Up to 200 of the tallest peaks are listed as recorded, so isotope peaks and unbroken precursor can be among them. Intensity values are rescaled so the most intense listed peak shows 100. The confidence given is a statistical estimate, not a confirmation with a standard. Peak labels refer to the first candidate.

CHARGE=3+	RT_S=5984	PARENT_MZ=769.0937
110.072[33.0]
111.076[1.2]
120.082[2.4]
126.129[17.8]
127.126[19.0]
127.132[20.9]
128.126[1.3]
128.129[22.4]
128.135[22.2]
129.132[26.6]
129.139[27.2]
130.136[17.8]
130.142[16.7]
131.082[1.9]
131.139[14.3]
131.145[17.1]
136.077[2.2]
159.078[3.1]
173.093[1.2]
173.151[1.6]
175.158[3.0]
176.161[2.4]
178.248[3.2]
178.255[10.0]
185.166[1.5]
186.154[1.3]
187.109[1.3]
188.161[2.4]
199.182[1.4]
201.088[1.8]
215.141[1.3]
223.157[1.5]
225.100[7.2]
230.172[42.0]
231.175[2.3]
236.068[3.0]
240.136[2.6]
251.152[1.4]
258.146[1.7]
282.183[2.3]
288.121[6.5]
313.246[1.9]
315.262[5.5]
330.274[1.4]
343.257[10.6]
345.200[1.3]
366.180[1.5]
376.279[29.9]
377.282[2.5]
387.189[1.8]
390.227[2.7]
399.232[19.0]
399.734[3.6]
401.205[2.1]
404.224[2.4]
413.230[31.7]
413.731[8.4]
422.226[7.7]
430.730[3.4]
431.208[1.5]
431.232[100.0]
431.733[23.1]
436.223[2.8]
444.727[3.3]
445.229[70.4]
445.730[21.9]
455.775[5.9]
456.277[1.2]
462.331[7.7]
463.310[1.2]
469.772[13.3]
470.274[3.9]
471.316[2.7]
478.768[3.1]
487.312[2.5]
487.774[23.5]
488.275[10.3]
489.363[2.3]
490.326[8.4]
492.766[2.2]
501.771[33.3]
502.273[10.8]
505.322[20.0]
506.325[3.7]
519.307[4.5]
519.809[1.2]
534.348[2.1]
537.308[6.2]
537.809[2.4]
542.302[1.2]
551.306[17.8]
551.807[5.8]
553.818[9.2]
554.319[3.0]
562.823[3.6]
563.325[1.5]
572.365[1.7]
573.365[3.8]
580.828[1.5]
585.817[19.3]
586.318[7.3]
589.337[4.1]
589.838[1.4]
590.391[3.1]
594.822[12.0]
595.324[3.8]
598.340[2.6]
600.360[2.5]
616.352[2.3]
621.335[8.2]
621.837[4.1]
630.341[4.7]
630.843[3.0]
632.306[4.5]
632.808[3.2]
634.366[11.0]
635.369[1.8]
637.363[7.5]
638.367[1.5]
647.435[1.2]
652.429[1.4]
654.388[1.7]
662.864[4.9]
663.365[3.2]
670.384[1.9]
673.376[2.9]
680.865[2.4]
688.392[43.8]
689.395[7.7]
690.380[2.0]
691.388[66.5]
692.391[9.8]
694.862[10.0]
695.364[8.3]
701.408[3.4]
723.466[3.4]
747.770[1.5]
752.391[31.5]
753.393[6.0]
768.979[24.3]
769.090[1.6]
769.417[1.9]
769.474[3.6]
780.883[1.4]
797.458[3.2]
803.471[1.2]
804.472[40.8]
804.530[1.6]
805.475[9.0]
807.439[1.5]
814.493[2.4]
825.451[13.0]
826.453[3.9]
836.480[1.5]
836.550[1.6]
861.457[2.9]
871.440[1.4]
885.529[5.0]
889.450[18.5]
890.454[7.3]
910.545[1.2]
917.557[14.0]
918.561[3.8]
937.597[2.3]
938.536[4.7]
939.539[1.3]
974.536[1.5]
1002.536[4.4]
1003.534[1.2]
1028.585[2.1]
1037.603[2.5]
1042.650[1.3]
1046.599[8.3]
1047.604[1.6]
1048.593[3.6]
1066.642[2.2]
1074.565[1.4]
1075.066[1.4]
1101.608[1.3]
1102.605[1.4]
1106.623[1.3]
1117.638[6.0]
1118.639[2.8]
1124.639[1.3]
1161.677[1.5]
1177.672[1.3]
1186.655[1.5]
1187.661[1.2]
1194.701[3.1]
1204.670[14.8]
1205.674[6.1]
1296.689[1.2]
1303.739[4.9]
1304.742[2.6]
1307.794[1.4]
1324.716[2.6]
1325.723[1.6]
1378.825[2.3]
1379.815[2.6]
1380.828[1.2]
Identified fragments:
110.07	immonium H
111.08	immonium H M+1
120.08	immonium F
126.13	reporter ion
127.13	reporter ion
127.13	reporter ion
128.13	reporter ion
128.13	reporter ion
128.14	reporter ion
129.13	reporter ion
129.14	reporter ion
130.14	reporter ion
130.14	reporter ion
131.08	int SA-28
131.14	reporter ion
131.15	reporter ion
159.08	int SA
173.09	int AE-28
187.11	int VS
201.09	int AE
223.16	int HL-28
230.17	tag ion
231.18	tag ion M+1
240.14	int VSA-18
251.15	int HL
258.15	int VSA
288.12	int SAE
315.26	a1
343.26	b1
366.18	int DHL
376.28	y1
377.28	y1 M+1
387.19	int VSAE
401.21	int SAEI
436.22	b5-18(2+)
445.23	b5(2+)
445.73	b5(2+) M+1
462.33	a2
487.31	y2-18
490.33	b2
492.77	b6-18(2+)
501.77	b6(2+)
502.27	b6(2+) M+1
505.32	y2
506.33	y2 M+1
542.30	b7-18(2+)
551.31	b7(2+)
551.81	b7(2+) M+1
573.37	b3-64
585.82	b8-18(2+)
586.32	b8-18(2+) M+1
594.82	b8(2+)
595.32	b8(2+) M+1
616.35	y3-18
621.34	b9-18(2+)
621.84	b9-18(2+) M+1
630.34	b9(2+)
630.84	b9(2+) M+1
634.37	y3
635.37	y3 M+1
637.36	b3
638.37	b3 M+1
673.38	y4-18
688.39	b4-64
689.40	b4-64 M+1
691.39	y4
692.39	y4 M+1
694.86	b10(2+)
695.36	b10(2+) M+1
752.39	b4
753.39	b4 M+1
769.09	parent(3+)
804.47	y5
805.48	y5 M+1
825.45	b5-64
826.45	b5-64 M+1
861.46	a5
871.44	b5-18
889.45	b5
890.45	b5 M+1
917.56	y6
918.56	y6 M+1
938.54	b6-64
939.54	b6-64 M+1
974.54	a6
1002.54	b6
1003.53	b6 M+1
1028.59	y7-18
1037.60	b7-64
1046.60	y7
1047.60	y7 M+1
1101.61	b7
1102.61	b7 M+1
1117.64	y8
1118.64	y8 M+1
1124.64	b8-64
1186.66	y9-18
1187.66	y9-18 M+1
1204.67	y9
1205.67	y9 M+1
1303.74	y10
1304.74	y10 M+1
1324.72	b10-64
1325.72	b10-64 M+1
Best candidate: [+229.1629]-LFM[+15.9949]DHLVSAEIIGEEK[+229.1629] [0.99]
Calculated monoisotopic mass: 2304.2441 Da
Explained intensity: 69%
Bonds covered: 15 of 15
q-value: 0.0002
From protein: Prokaryotic membrane lipoprotein lipid attachment site profile (Dhaf_3681, B8FR11)
Order taken from the database: none

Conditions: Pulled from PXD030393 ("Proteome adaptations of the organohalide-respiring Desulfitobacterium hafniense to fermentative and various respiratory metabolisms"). Sample organism: Desulfitobacterium hafniense DCB-2. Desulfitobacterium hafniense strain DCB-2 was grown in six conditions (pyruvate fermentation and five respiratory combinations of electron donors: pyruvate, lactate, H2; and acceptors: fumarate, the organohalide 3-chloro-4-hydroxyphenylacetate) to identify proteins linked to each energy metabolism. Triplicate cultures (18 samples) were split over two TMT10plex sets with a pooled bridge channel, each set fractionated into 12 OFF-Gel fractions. The sample: strain: DCB-2; material: cells; extract: OFF-Gel peptide fraction; fraction: 02. Protease for the digest: trypsin. Data were collected with HCD fragmentation on Orbitrap Fusion Lumos.